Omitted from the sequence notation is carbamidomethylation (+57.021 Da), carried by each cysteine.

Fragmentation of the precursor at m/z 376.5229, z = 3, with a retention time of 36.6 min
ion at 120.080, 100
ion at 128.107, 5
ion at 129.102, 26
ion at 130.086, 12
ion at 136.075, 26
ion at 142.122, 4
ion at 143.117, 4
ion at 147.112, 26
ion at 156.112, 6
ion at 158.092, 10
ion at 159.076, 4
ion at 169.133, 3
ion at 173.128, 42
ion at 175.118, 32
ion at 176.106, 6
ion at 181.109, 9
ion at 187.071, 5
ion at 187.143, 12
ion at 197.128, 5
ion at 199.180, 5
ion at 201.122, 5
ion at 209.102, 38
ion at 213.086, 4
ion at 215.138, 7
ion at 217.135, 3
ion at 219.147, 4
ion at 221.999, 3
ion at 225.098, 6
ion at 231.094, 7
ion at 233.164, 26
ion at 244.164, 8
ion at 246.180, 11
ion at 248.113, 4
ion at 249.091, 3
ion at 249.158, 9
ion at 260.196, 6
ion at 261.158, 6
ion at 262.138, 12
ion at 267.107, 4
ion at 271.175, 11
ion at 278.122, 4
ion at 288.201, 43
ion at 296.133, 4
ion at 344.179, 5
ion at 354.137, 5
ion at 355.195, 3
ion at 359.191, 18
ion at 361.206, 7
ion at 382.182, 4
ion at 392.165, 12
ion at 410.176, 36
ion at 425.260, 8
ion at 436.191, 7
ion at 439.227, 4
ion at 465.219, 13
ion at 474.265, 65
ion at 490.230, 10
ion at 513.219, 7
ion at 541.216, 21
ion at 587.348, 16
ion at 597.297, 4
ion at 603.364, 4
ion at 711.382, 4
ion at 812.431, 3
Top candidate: HASNMLGELR (confidence 99%)
Chemical formula: C46H78N16O15S | Calculated mass: 1126.5553 Da | Precursor error: -7.5 ppm | Matched intensity: 38% | Backbone bonds with an ion: 7 of 9 | Taxon: Mus musculus | Order not shown by the fragments: H1-A2, G7-E8
Assigned peaks:
ion at 120.080, 100 "n/a"
ion at 128.107, 5 "n/a"
ion at 129.102, 26 "n/a"
ion at 130.086, 12 "n/a"
ion at 136.075, 26 "n/a"
ion at 142.122, 4 "n/a"
ion at 143.117, 4 "n/a"
ion at 147.112, 26 "n/a"
ion at 156.112, 6 "n/a"
ion at 158.092, 10 "y1-NH3"
ion at 159.076, 4 "n/a"
ion at 169.133, 3 "n/a"
ion at 173.128, 42 "n/a"
ion at 175.118, 32 "y1"
ion at 176.106, 6 "n/a"
ion at 181.109, 9 "a2"
ion at 187.071, 5 "n/a"
ion at 187.143, 12 "n/a"
ion at 197.128, 5 "n/a"
ion at 199.180, 5 "n/a"
ion at 201.122, 5 "n/a"
ion at 209.102, 38 "b2"
ion at 213.086, 4 "n/a"
ion at 215.138, 7 "n/a"
ion at 217.135, 3 "n/a"
ion at 219.147, 4 "n/a"
ion at 221.999, 3 "n/a"
ion at 225.098, 6 "n/a"
ion at 231.094, 7 "n/a"
ion at 233.164, 26 "n/a"
ion at 244.164, 8 "n/a"
ion at 246.180, 11 "n/a"
ion at 248.113, 4 "n/a"
ion at 249.091, 3 "n/a"
ion at 249.158, 9 "n/a"
ion at 260.196, 6 "n/a"
ion at 261.158, 6 "n/a"
ion at 262.138, 12 "n/a"
ion at 267.107, 4 "n/a"
ion at 271.175, 11 "y2-NH3"
ion at 278.122, 4 "b3-H2O"
ion at 288.201, 43 "y2"
ion at 296.133, 4 "b3"
ion at 344.179, 5 "n/a"
ion at 354.137, 5 "n/a"
ion at 355.195, 3 "n/a"
ion at 359.191, 18 "n/a"
ion at 361.206, 7 "n/a"
ion at 382.182, 4 "a4"
ion at 392.165, 12 "b4-H2O"
ion at 410.176, 36 "b4"
ion at 425.260, 8 "n/a"
ion at 436.191, 7 "n/a"
ion at 439.227, 4 "n/a"
ion at 465.219, 13 "n/a"
ion at 474.265, 65 "y4"
ion at 490.230, 10 "n/a"
ion at 513.219, 7 "a5"
ion at 541.216, 21 "b5"
ion at 587.348, 16 "y5"
ion at 597.297, 4 "n/a"
ion at 603.364, 4 "n/a"
ion at 711.382, 4 "n/a"
ion at 812.431, 3 "n/a"

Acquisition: The sample under study is from Mus musculus. Sample conditions: material: male germ cells; fraction: fraction 2. Enzyme: trypsin. Instrument: Q Exactive HF (fragmentation by HCD).